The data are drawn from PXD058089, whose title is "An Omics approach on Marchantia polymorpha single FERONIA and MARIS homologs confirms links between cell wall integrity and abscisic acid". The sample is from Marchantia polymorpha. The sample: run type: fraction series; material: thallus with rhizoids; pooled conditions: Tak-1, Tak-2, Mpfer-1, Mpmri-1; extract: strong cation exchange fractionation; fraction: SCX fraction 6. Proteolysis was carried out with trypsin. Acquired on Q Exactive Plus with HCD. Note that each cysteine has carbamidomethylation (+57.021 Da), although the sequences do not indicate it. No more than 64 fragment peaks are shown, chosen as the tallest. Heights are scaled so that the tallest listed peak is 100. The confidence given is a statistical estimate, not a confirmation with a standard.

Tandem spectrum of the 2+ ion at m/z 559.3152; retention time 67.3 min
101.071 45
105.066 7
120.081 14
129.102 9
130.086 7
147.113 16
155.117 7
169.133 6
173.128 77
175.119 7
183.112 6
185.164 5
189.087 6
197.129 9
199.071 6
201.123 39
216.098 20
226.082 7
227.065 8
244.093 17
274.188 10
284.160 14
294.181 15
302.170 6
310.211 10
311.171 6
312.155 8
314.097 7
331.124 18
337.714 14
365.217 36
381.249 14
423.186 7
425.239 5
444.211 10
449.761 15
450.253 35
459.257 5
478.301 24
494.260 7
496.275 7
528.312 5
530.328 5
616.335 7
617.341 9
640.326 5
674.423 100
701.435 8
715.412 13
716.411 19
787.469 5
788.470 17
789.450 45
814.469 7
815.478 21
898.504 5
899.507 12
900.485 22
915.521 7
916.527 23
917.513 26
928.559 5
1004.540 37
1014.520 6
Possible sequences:
#1 LSQDPVIAFK: 0.95
Chemical formula: C52H84N12O15
Monoisotopic mass: 1116.6179 Da
Error: -1.8 ppm
Backbone bonds with an ion: 8 of 9
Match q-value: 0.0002
Neutral mass: 1116.616 Da
Assignments: 101.071 imm Q; 120.081 imm F; 129.102 y1-H2O+; 130.086 y1-NH3+; 147.113 y1+; 169.133 internal PV-CO; 173.128 a2+; 183.112 b2-H2O+; 197.129 internal PV; 201.123 b2+; 216.098 internal SQ; 244.093 internal QD; 294.181 y2+; 310.211 internal PVI; 311.171 b3-H2O+; 312.155 b3-NH3+; 331.124 internal SQD; 337.714 y6++; 365.217 y3+; 381.249 internal PVIA; 425.239 internal DPVI; 444.211 b4+; 450.253 y8-H2O++; 459.257 y8++; 478.301 y4+; 494.260 y9-NH3++; 640.326 b6+; 674.423 y6+; 789.450 y7+; 900.485 y8-NH3+; 917.513 y8+; 1004.540 y9+